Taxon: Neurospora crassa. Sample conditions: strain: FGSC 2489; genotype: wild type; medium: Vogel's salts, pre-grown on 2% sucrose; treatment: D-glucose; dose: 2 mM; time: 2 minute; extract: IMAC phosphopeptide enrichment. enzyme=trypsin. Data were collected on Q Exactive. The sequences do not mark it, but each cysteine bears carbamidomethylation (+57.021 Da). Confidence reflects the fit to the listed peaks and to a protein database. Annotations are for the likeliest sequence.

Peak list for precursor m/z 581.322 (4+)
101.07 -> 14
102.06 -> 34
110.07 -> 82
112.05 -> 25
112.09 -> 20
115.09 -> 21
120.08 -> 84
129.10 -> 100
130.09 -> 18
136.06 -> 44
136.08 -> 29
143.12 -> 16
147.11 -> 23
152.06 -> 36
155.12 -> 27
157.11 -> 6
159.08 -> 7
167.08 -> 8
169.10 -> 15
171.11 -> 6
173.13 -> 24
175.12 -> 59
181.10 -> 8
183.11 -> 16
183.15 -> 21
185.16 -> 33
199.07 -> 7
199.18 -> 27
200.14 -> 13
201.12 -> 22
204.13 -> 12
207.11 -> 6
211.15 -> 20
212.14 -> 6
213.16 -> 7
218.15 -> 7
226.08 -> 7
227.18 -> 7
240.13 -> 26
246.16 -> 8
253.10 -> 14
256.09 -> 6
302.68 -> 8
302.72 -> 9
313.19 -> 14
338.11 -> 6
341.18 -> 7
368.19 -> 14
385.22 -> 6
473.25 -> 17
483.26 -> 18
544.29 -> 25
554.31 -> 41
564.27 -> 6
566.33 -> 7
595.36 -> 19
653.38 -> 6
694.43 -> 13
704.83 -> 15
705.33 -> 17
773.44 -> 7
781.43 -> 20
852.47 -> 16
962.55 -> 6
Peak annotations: y1 at 147.11 | y2 at 204.13 | y6 at 554.31 | y7 at 653.38 | y9 at 781.43 | y10 at 852.47 | y18++ at 773.44 | b2 at 213.16 | y1-H2O at 129.10 | y1-NH3 at 130.09 | a2 at 185.16 | internal-AAVA at 313.19 | internal-VT[Phospho]G at 338.11 | H immonium at 110.07
First choice: IVT[Phospho]GVAGVPLKGGAAVAGAVGHGVGK (0.90)
PTMs: phosphorylation on T3
Chemical formula: C100H173N30O31P
Matched intensity: 30%
Protein match: Transmembrane protein (NCU03263, Q7SEG5)
Measured neutral mass: 2321.259 Da